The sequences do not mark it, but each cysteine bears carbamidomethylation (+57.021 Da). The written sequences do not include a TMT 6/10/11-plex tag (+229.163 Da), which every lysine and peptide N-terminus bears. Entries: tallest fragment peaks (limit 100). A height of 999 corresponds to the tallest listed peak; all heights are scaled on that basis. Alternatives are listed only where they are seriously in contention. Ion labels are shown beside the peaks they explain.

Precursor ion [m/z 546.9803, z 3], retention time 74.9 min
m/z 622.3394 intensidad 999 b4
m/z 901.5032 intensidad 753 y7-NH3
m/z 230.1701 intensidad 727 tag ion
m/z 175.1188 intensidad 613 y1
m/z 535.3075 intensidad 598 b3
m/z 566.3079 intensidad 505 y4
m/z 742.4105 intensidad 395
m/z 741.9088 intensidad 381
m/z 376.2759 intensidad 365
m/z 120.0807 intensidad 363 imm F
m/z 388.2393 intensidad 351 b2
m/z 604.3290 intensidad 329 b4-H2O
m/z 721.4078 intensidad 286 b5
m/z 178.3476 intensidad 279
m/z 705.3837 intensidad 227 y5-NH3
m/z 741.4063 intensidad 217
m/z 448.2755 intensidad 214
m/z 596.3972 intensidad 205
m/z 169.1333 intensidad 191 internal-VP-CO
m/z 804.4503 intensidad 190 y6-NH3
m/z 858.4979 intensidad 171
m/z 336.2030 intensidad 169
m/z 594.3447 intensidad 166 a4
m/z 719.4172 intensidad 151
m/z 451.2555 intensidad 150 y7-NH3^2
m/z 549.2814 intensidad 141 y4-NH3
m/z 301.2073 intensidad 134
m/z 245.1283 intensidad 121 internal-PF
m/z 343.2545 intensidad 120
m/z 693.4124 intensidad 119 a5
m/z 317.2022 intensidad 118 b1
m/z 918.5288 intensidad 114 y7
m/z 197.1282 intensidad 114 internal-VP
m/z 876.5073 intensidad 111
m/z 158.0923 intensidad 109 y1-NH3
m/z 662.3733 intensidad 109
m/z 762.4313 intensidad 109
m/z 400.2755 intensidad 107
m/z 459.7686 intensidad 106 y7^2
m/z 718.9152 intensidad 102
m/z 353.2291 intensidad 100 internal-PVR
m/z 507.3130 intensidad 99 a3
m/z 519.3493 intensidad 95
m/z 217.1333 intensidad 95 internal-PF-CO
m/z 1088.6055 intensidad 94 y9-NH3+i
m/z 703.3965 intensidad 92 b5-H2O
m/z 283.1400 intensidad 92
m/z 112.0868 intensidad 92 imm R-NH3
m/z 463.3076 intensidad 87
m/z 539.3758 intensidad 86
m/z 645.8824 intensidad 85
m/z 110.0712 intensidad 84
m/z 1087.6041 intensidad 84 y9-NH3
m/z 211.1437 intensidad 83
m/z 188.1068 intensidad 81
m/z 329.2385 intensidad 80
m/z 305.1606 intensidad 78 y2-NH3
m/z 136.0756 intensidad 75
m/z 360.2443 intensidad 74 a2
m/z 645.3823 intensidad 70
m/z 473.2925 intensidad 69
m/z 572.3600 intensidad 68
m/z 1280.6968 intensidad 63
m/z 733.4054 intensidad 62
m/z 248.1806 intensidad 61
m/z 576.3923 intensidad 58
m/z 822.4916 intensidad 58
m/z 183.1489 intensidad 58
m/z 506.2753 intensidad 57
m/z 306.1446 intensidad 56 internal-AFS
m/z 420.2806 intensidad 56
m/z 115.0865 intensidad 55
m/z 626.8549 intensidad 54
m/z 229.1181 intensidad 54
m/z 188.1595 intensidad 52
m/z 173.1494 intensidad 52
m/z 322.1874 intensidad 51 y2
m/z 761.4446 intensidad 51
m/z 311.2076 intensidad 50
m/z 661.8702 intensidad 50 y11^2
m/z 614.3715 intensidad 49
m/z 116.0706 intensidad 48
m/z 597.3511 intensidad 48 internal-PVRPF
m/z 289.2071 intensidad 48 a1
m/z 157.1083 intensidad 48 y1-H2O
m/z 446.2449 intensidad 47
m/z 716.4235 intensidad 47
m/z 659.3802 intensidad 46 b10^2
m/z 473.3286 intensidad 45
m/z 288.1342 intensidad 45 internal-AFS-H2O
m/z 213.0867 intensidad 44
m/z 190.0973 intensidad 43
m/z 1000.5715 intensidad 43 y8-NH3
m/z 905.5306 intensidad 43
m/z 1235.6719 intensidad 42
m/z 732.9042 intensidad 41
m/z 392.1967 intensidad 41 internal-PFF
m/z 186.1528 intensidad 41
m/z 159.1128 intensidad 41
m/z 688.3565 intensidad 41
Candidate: SAFSVPVRPFFR, firm, 99%
Chemical formula: C76[13C]4H120N19[15N]O17 | Calculated mass: 1637.9245 Da | Precursor mass error: -3.3 ppm | Share of listed intensity explained: 60% | Cleavages seen: 8 of 11 | Protein: Butyrophilin subfamily 2 member A1 (BTN2A1, Q7KYR7) | Location: 478-489 | Organism: Homo sapiens | Precursor neutral mass: 1637.919 Da | Residues whose order the peaks leave open: P6-R8, P9-F10

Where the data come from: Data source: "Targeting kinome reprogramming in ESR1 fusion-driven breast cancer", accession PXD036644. The study covers Homo sapiens and Mus musculus. Cryo-pulverized tumors lysed in 8M urea, LysC/trypsin digested, TMT11 labelled, high-pH RP fractionated (96 to 25 fractions); Fe-NTA phosphopeptide enrichment; Easy-nLC 1200 with Orbitrap Fusion Lumos, HCD. Experimental condition: material: patient-derived xenograft tumor; clinical group: ER-positive breast cancer; fraction: 05. Digest: trypsin. Peptides were fragmented with HCD.